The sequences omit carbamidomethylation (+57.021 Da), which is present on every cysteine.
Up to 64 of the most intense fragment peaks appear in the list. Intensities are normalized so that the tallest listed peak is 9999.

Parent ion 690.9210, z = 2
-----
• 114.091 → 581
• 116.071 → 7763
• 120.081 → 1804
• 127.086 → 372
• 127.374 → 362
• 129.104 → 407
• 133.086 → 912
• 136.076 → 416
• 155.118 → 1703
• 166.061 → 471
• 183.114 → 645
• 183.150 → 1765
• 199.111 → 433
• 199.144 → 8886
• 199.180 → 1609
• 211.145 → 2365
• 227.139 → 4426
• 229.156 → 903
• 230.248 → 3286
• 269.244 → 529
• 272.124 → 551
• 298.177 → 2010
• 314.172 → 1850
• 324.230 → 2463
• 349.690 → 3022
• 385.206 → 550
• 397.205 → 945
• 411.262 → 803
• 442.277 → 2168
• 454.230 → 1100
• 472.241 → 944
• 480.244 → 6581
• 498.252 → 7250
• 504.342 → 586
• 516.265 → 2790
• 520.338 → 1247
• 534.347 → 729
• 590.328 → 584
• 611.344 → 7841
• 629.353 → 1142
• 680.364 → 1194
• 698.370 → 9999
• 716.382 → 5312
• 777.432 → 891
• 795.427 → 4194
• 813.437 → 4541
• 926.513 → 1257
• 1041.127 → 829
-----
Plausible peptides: {"(+26)-TVSTTISPLLLIP": "very likely, 90%"}
Calculated mass: 1379.8276 Da
Error: -0.1 ppm
Intensity explained: 68%
Protein: Arachidonate 5-lipoxygenase-activating protein (Alox5ap, P30355)
Protein positions: 149-161
Taxon: Mus musculus
Stretches of unproven order: T1-V2
Marked peaks: 698.370 (b7-H2O+); 199.144 (a2+); 611.344 (b6-H2O+); 116.071 (y1+); 498.252 (b5-H2O+); 716.382 (b7+); 813.437 (b8+); 227.139 (b2+); 795.427 (b8-H2O+); 516.265 (b5+); 324.230 (y3-H2O+); 211.145 (y2-H2O+); 298.177 (internal ISP); 314.172 (b3+); 926.513 (b9+); 629.353 (b6+); 397.205 (b4-H2O+); 229.156 (y2+); 411.262 (internal ISPL)

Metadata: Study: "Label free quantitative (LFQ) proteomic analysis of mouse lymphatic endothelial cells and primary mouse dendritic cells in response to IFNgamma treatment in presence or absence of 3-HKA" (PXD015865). Sample organism: Mus musculus. Conditions of this sample: extract: total cell lysate, 1D gel bands. The protein sample was treated with trypsin for digestion. Analysis was carried out on Q Exactive.